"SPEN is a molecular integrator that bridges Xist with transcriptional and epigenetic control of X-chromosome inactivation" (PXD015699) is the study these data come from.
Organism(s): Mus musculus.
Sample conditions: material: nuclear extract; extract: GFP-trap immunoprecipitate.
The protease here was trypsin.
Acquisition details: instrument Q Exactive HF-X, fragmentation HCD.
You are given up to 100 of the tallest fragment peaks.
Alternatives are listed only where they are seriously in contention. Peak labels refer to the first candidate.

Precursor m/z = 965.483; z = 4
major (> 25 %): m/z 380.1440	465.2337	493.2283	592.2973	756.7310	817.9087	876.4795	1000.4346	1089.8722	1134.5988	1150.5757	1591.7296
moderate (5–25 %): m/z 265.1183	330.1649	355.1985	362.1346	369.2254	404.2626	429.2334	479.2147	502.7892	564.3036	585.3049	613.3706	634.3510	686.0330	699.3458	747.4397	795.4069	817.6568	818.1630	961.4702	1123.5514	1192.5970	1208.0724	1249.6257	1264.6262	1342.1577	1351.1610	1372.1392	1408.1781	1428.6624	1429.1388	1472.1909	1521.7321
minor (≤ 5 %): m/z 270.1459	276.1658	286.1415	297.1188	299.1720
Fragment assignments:
mz,ion
276.1658,y_2
404.2626,y_3
634.3510,y_5
747.4397,y_6
876.4795,y_7
502.7892,y_8++
686.0330,y_17+++
1134.5988,y_19++
756.7310,y_19+++
1249.6257,y_21++
1342.1577,y_23++
1521.7321,y_26++
1089.8722,y_28+++
265.1183,b_2
380.1440,b_3
493.2283,b_4
592.2973,b_5
1591.7296,b_14
362.1346,b_3-H2O
465.2337,b_8-NH3++
564.3036,a_5
330.1649,int(TDL)
355.1985,int(PKE)
429.2334,int(TDLV)
585.3049,int(PKEVM)
699.3458,int(PKEVMN)
Interpretation: YTDLVPKEVMNADDPDLQRPDEEAIKEITEKTR [90%]
Modifications: none; Bond coverage: 15 of 32; Organism: Mus musculus